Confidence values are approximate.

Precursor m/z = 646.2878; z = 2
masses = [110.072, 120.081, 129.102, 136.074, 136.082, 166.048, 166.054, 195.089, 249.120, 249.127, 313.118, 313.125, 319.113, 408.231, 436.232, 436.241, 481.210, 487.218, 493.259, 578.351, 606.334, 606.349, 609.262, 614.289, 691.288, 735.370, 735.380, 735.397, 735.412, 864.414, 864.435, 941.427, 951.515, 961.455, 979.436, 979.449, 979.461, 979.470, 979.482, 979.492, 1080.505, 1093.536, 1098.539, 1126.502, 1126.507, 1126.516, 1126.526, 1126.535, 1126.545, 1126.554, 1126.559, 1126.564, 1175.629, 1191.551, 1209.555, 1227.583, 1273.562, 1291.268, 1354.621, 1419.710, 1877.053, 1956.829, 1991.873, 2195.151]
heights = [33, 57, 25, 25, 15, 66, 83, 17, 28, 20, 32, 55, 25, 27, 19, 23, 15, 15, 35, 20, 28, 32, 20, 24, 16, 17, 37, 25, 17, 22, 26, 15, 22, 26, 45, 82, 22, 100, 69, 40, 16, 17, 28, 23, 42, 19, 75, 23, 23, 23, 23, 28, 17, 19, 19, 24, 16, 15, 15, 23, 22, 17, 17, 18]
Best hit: LGQHGLEEDFM[+15.9949] (confident, 99%)
PTMs: oxidation on M11 | Elemental formula: C55H82N14O20S | Calculated mass: 1290.5551 Da | Error: +4.6 ppm | Cleavages seen: 7 of 10 | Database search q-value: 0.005 | Protein match: Serglycin (SRGN, P10124) | Residues: 147-157 | Taxon: Homo sapiens | Observed mass: 1290.561 Da | Stretches of unproven order: L1-H4
Peaks accounted for: y1 = 166.054, b9 = 979.449, immonium F = 120.081, y2 = 313.125, b7 = 735.380, b5 = 493.259, immonium H = 110.072, b6 = 606.334, a10 = 1098.539, a4 = 408.231, b9-18 = 961.455, parent-64^2 = 614.289, b8 = 864.414, y2-64 = 249.127, a6 = 578.351, b4 = 436.232, b10 = 1126.516

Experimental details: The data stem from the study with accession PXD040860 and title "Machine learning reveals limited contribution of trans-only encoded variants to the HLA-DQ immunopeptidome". Origin (species): Homo sapiens. Conditions of this sample: run type: fraction series; strain: IHW09023; material: HLA-homozygous B lymphoblastoid cells; medium: RPMI with 15% fetal bovine serum and sodium pyruvate; extract: HLA-DQ-bound peptides (SPVL3 antibody affinity eluate); fraction: RP-HPLC fraction 23. The experiment did not involve protease digestion of the sample. Instrument = TripleTOF 5600.